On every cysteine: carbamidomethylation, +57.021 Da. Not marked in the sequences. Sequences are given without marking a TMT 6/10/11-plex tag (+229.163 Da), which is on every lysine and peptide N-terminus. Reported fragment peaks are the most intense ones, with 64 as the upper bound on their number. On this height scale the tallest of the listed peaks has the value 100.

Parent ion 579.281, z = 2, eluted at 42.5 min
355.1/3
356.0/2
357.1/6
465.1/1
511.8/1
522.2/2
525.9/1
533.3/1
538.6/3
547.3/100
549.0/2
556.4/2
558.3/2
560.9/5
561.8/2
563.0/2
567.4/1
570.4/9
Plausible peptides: {"SYQNM(ox)NR": "possible"}
Neutral mass: 1156.547 Da
Peak identities:
ion	m/z
p-H2O++	570.4

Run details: Sample origin: Rattus norvegicus. Sample details: strain: Han Wistar (RjHan:WI); time: 12 weeks on diet; diet: CDAA and CSAA animals mixed in one TMT plex. The digestion used trypsin. Fragment spectra were generated by CID and measured on Orbitrap Fusion Lumos. Fragment tolerance: 0.5 m/z.